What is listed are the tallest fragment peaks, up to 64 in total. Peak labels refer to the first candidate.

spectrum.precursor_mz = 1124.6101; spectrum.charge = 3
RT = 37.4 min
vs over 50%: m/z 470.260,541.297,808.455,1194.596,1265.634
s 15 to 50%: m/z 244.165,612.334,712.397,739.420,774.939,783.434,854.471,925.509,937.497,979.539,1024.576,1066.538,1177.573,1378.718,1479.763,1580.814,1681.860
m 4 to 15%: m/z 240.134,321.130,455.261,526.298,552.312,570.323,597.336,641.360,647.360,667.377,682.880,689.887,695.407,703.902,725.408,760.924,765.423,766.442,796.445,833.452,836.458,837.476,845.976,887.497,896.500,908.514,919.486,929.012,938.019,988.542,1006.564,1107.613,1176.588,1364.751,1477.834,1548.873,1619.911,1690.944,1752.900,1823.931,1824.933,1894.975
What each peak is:
- y2, 244.165
- y4, 470.260
- y5, 541.297
- y6, 612.334
- y8, 808.455
- y9, 937.497
- y10, 1066.538
- y11, 1194.596
- y12, 1265.634
- y13, 1378.718
- y14, 1479.763
- y15, 1580.814
- y16, 1681.860
- y17, 1752.900
- y18, 1823.931
- y19, 1894.975
- b6, 570.323
- b7, 641.360
- b8, 712.397
- b9, 783.434
- b10, 854.471
- b11, 925.509
- b12, 1024.576
- b15^2+, 647.360
- b16, 1364.751
- b16^2+, 682.880
- b17, 1477.834
- b17^2+, 739.420
- b18, 1548.873
- b18^2+, 774.939
- b19, 1619.911
- b20, 1690.944
- b20^2+, 845.976
- b21^2+, 896.500
- y9-H2O, 919.486
- y11-H2O, 1176.588
- y11-NH3, 1177.573
- b2-H2O, 240.134
- b6-H2O, 552.312
- b9-H2O, 765.423
- b10-H2O, 836.458
- b12-H2O, 1006.564
- b13-H2O, 1107.613
- b21-H2O^2+, 887.497
- b22-H2O^2+, 938.019
- b23-H2O^2+, 988.542
- y18 M+1, 1824.933
Best candidate: EKAVAAAAAAAVTPAAIAAATTTLAQEEPVAAPEPK (confidence 99%)
PTMs: none | Chemical formula: C148H247N39O50 | Error: +3.0 ppm | Matched intensity: 89% | Source protein: Serine/arginine repetitive matrix protein 1 (SRRM1, Q8IYB3) | Taxon: Homo sapiens | Measured neutral mass: 3370.808 Da | Order not fixed by the main ion series: E1-A6, T13-A15, P29-V30, P33-E34, P35-K36

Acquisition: Organism of origin: Homo sapiens. Experimental condition: strain: HEK293T; material: cells. Protease used: trypsin. Fragmentation type: HCD.